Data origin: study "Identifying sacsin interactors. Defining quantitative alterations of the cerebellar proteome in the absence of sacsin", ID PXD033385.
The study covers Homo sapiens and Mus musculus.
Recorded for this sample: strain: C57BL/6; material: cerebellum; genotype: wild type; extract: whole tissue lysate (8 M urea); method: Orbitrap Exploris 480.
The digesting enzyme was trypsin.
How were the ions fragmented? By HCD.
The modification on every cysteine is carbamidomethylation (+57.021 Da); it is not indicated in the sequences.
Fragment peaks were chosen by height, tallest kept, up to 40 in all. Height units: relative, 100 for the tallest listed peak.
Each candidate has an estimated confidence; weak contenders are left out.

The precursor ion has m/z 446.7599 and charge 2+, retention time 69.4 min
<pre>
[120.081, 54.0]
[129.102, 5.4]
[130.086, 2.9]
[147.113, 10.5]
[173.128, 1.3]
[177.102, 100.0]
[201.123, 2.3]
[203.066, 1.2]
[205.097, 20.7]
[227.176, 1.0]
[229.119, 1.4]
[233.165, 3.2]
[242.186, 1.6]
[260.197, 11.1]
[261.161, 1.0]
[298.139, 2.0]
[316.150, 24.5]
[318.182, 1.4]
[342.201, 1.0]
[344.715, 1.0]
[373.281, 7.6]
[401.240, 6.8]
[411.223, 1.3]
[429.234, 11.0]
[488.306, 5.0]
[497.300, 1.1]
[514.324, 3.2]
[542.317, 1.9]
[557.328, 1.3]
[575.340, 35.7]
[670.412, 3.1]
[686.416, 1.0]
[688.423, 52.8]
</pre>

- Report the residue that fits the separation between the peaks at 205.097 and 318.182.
  The gap is 113.085, which matches leucine or isoleucine (L/I), residue mass 113.084.

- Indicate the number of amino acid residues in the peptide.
  8 residues.

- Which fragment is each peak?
  120.081: immonium F | 129.102: y_1-H2O | 130.086: y_1-NH3 | 147.113: y_1 | 173.128: int. LS-CO | 177.102: a_2 | 201.123: int. LS | 203.066: int. SD | 205.097: b_2 | 227.176: int. LL | 229.119: int. DL | 233.165: int. FL-CO | 242.186: y_2-H2O | 260.197: y_2 | 261.161: int. FL | 298.139: int. LSD-H2O | 316.150: int. LSD | 318.182: b_3 | 342.201: int. DLL | 344.715: y_6 2+ | 373.281: y_3 | 429.234: int. LSDL | 488.306: y_4 | 557.328: y_5-H2O | 575.340: y_5 | 670.412: y_6-H2O | 688.423: y_6

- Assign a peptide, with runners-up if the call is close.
  GFLSDLLK - 99%

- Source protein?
  Calretinin (CALB2, P22676, Homo sapiens), residues 134 to 141 (not unique: other genes encoding it, 1).